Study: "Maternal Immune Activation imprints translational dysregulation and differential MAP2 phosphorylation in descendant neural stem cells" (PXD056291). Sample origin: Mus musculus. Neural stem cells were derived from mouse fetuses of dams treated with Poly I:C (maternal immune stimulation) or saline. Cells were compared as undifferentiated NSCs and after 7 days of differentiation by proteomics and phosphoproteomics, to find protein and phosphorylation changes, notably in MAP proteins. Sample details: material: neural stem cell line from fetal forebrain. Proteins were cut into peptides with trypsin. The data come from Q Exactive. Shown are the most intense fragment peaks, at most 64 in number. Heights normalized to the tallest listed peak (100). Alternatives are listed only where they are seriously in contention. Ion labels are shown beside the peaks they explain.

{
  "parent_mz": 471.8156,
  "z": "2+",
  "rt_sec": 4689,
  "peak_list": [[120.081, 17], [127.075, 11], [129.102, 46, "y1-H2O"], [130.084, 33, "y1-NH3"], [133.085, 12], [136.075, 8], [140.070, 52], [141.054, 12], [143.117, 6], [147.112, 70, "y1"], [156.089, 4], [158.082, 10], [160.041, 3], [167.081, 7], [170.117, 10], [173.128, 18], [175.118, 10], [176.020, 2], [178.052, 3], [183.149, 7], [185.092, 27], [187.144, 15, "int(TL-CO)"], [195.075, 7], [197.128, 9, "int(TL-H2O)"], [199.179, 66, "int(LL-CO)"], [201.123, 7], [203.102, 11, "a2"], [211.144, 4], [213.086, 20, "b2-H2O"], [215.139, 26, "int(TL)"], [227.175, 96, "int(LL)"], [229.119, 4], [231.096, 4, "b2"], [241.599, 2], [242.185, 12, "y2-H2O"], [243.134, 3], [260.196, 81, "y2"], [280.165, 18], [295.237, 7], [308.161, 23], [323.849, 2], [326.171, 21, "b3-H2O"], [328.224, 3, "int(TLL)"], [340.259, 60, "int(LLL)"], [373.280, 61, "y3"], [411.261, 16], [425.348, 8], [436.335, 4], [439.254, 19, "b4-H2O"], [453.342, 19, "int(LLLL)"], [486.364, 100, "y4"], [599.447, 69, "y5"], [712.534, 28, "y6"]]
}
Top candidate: ETLLLLLK
Chance of being right: 0.90
Not ruled out: ETLILLLK - 0.10
Formula: C45H83N9O12 | Theoretical neutral mass: 941.6161 Da | Error: +0.6 ppm | Intensity explained: 73% | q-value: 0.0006 | Precursor neutral mass: 941.617 Da | Stretches of unproven order: E1-T2